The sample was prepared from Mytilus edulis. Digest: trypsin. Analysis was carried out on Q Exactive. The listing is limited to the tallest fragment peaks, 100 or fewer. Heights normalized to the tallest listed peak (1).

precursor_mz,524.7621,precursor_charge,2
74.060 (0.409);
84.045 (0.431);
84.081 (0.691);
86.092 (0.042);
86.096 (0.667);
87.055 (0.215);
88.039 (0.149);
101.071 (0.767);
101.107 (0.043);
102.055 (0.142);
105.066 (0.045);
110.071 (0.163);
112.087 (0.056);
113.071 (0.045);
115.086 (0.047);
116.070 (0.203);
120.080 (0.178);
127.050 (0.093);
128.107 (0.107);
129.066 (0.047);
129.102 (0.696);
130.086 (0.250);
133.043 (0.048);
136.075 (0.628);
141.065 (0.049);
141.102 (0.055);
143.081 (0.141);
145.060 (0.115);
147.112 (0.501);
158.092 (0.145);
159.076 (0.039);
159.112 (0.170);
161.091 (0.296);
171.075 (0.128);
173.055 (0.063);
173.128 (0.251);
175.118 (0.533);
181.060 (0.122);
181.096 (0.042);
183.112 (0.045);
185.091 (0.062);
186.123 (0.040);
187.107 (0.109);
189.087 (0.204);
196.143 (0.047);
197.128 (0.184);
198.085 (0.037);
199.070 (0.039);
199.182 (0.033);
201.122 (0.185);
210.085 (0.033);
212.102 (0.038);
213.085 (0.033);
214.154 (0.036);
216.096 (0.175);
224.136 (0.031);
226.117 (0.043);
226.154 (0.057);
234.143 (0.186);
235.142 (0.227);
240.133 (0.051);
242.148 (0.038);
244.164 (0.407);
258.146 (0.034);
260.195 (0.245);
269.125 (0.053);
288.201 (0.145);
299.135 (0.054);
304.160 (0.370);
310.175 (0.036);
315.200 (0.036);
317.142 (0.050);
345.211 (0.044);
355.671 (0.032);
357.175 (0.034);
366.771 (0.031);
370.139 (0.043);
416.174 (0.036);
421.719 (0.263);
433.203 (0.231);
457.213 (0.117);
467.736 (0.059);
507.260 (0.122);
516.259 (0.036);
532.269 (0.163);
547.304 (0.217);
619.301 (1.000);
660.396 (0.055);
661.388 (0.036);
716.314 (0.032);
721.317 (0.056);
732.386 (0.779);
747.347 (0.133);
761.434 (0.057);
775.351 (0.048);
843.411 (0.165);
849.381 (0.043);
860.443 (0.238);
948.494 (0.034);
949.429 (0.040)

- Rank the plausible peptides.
  TSQLSVEER (good, 90%)

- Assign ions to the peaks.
  175.118 = y1 +R, 304.160 = y2 +E, 433.203 = y3 +E, 532.269 = y4 +V, 619.301 = y5 +S, 732.386 = y6 +L, 860.443 = y7 +Q, 189.087 = b2 +TS, 317.142 = b3 +Q, 158.092 = y1-NH3, 416.174 = y3-NH3, 843.411 = y7-NH3, 421.719 = y7-H2O++, 171.075 = b2-H2O, 299.135 = b3-H2O, 74.060 = a1, 161.091 = a2, 84.045 = E-H2O immonium, 86.096 = L/I immonium, 101.071 = Q immonium, 102.055 = E immonium, 112.087 = R-NH3 immonium

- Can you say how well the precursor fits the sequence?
  The calculated m/z equals 524.7671; accordingly, the error equals -9.5 ppm.

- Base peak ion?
  The signal at m/z 619.301 is annotated y5: the last 5 residues (SVEER), charge 1+.

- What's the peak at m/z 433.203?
  m/z 433.203 = y3; the last 3 residues (EER), charge 1+.